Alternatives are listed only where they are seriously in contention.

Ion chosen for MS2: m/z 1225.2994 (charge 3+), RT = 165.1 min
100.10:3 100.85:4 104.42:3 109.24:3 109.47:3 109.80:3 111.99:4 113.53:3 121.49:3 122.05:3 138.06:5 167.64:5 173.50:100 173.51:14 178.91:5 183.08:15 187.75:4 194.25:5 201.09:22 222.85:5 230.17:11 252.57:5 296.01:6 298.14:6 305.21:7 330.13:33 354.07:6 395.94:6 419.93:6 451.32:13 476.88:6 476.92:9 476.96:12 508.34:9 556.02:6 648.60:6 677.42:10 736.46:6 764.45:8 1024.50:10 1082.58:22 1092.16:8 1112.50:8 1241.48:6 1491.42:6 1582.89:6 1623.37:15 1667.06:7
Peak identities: 451.32: y1 +K[TMTpro]; 677.42: y3 +PE; 764.45: y4 +S; 1623.37: y21^2+; 201.09: b2 +[Acetyl]-SA; 330.13: b3 +E; 183.08: b2-H2O; 298.14: internal PEA; 305.21: cleaved tag
Call: [Acetyl]-SAEVPEAASAEEQK[TMTpro]EMEDK[TMTpro]VTSPEK[TMTpro]
Certainty: fairly confident
Runners-up: n/a
PTMs: acetylation on the N-terminus, a TMTpro tag on K14, a TMTpro tag on K19 and a TMTpro tag on K25
Molecular formula: C138[13C]21H260N32[15N]6O57S
Monoisotopic mass: 3672.8862 Da
Bond coverage: 6 of 24
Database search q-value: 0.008

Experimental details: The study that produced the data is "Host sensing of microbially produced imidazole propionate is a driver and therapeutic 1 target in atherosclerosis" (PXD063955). The sample derives from Mus musculus. Protease used: trypsin. For these measurements the instrument was Orbitrap Fusion and fragmentation was done by HCD.